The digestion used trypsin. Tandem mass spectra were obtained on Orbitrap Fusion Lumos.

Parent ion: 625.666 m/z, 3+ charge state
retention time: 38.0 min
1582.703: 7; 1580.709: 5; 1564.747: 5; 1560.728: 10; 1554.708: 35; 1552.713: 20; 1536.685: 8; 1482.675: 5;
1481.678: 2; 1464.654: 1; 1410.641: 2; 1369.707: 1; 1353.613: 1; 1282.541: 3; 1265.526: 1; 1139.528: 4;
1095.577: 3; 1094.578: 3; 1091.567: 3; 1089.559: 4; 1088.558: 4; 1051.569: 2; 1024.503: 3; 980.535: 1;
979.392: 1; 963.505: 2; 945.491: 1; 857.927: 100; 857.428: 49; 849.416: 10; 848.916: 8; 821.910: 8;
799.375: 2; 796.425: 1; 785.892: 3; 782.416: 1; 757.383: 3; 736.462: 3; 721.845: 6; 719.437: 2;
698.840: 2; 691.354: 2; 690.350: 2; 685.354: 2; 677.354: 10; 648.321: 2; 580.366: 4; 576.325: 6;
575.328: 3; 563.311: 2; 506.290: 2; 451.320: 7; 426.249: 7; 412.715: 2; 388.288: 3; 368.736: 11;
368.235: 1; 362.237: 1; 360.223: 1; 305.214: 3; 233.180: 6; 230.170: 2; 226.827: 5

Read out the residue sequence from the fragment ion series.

The precursor at m/z 625.666 with charge 3+ has a neutral mass of 1873.976 Da.

y ladder as read from the C-terminus, with water plus a proton (19.018) as the base:
y1 451.320: +432.302 = K(+304.21)
y2 580.366: +129.046 = E
y3 736.462: +156.096 = R
y5 980.535: +244.073 = a gap that fits D + E, or M(+15.99) + P (order open)
y6 1051.569: +71.034 = A
y? 1369.707: +318.138 = an unresolved gap
Beyond the last y ion, up to the whole peptide (MH+): 505.28 = a gap that fits N + S, after taking off the terminal +304.21 (order open)

In the b series, reading runs from the N-terminus and begins at a proton (1.007):
b1 362.237: +361.230 = G with the terminal +304.21
b3 506.290: +144.053 = a gap that fits G + S (order open)
b4 563.311: +57.021 = G
b5 677.354: +114.043 = N
b? 1024.503: +347.149 = an unresolved gap
b? 1139.528: +115.025 = D
From the last b ion up to MH+ less water: 717.44 = an unresolved gap

Joining the ladders at b 677.354 and y 1051.569: 147.07 = F
Joining the ladders at b 1024.503 and y 980.535: 129.05 = E

What the steps support is (+304.21)-G[gap 144.053]GNFAEDREK(+304.21); they leave the rest open.

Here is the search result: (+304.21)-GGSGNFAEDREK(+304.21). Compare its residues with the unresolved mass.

- GS: calculated 144.053, observed 144.053
Its calculated mass is 1873.978 Da, and the precursor gives 1873.976.

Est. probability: 99%
Peak annotations: y1 451.32; y2 580.37; y3 736.46; y3++ 368.74; y4++ 426.25; y5 980.54; y6 1051.57; y9 1369.71; y9++ 685.35; y11++ 757.38; b1 362.24; b3 506.29; b4 563.31; b5 677.35; b8 1024.50; b9 1139.53; b10++ 648.32; y3-NH3 719.44; y3-NH3++ 360.22; y5-NH3 963.51; whole tag 305.21